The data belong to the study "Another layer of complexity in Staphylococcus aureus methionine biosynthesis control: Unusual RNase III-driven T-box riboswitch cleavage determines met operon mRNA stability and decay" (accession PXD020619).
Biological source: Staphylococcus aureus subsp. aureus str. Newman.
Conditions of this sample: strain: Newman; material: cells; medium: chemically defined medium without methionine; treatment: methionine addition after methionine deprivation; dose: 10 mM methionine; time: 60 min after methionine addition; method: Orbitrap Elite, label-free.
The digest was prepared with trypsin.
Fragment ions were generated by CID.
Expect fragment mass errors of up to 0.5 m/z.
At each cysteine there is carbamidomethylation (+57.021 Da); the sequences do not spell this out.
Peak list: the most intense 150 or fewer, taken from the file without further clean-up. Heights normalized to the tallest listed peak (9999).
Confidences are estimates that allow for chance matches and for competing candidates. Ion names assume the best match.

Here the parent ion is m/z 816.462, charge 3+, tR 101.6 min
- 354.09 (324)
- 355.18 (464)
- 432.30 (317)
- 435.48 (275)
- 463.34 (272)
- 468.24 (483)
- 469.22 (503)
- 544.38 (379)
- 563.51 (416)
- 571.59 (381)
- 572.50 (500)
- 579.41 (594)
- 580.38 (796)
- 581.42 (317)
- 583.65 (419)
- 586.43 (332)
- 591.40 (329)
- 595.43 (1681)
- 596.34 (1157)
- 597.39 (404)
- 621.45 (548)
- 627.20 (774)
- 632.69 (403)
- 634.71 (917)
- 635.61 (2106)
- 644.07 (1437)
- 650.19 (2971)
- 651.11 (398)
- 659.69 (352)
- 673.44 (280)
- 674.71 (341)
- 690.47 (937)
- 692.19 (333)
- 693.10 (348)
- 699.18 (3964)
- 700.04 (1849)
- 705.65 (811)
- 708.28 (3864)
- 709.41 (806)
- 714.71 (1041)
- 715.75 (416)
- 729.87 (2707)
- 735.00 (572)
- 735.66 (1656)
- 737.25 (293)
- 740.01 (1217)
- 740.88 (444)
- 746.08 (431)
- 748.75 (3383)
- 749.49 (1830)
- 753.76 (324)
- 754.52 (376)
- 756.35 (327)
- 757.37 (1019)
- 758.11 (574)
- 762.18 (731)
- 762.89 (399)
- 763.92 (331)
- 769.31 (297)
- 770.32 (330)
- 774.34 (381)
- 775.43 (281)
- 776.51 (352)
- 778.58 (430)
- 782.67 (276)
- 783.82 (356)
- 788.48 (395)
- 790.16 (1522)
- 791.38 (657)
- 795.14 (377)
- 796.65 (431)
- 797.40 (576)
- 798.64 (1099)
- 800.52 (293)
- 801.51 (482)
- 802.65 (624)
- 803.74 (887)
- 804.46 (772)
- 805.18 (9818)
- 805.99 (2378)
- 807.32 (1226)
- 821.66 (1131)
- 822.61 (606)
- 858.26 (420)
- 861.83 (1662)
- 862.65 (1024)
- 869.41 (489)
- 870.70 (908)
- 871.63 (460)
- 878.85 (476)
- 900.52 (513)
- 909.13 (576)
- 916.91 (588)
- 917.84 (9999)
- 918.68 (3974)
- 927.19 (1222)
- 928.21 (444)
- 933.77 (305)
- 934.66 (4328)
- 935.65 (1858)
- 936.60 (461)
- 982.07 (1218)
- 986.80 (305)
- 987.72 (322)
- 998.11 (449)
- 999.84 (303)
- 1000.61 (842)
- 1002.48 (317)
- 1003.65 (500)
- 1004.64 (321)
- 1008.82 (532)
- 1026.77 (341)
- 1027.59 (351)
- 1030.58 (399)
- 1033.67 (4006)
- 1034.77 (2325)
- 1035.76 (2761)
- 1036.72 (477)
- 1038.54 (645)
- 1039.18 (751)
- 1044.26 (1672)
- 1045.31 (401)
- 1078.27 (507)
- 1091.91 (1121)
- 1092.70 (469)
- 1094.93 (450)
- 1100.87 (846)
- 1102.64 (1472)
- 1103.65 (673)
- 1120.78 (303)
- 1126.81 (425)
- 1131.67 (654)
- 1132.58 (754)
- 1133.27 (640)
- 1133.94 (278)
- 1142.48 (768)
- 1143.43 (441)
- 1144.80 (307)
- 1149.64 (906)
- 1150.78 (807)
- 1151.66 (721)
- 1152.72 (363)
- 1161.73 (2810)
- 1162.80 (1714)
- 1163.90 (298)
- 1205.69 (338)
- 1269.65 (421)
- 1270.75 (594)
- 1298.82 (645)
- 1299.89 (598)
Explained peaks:
m/z 432.30: y4
m/z 595.43: y5
m/z 821.66: y7
m/z 934.66: y8
m/z 1033.67: y9
m/z 1161.73: y10
m/z 1298.82: y11
m/z 650.19: y11^2
m/z 714.71: y12^2
m/z 917.84: y16^2
m/z 982.07: y17^2
m/z 1102.64: y19^2
m/z 735.66: y19^3
m/z 1149.64: b10
m/z 644.07: b11^2
m/z 757.37: b13^2
m/z 870.70: b15^2
m/z 927.19: b16^2
m/z 1044.26: b18^2
m/z 1100.87: b19^2
m/z 807.32: b7-NH3
m/z 805.18: b14-H2O^2
m/z 708.28: y6 or b12^2
m/z 748.75: b13-H2O^2 or b13-NH3^2
m/z 822.61: y7 13C
m/z 935.65: y8 13C
m/z 1034.77: y9 13C
m/z 1150.78: b10 13C
m/z 1162.80: y10 13C
m/z 1299.89: y11 13C
ID: QDQNKPLPVEHQVLIIYALTK (confidence 99%)
PTMs: none | Calculated mass: 2446.3584 Da | Intensity explained: 46% | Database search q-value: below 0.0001